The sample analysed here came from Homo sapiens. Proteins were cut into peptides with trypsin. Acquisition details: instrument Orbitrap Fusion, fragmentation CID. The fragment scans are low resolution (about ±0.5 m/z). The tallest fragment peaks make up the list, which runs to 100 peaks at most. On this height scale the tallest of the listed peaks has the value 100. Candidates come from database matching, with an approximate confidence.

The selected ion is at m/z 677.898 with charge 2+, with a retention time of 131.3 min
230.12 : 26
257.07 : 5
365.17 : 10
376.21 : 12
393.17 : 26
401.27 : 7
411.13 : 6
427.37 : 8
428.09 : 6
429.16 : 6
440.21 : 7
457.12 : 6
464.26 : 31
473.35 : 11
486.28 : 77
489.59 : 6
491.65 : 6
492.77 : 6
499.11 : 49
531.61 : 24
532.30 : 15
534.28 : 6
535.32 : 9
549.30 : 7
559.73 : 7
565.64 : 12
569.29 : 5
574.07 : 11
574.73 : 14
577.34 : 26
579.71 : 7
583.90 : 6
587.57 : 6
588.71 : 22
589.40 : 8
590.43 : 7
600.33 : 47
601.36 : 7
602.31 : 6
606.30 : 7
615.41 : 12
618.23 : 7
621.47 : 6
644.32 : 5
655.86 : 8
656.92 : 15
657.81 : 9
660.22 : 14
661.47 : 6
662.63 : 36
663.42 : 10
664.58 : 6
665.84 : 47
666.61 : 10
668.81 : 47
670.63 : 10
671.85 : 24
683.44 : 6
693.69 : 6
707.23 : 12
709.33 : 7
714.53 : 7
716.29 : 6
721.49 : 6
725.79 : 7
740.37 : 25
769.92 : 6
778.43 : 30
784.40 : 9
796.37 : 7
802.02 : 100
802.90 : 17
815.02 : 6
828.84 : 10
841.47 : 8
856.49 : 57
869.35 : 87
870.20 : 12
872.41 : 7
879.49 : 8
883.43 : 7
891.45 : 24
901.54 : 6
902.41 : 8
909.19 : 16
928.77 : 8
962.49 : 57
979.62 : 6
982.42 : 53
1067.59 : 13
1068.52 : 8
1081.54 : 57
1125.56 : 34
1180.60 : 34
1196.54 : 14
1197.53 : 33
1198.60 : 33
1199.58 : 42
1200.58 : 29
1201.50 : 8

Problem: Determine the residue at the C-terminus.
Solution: Arginine, symbol R.

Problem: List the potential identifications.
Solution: [TMT6plex]-YALYELVVR, probability 99%

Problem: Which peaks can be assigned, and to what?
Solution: 869.35 b(5); 486.28 y(4); 1081.54 b(7); 962.49 y(8); 982.42 b(6); 668.81 precursor-H2O 2+; 1180.60 b(8); 464.26 b(2); 778.43 y(6); 577.34 b(3); 393.17 b(1); 740.37 b(4); 891.45 y(7); 870.20 b(5) M+1; 615.41 y(5); 365.17 a(1); 549.30 a(3); 257.07 y(2)-NH3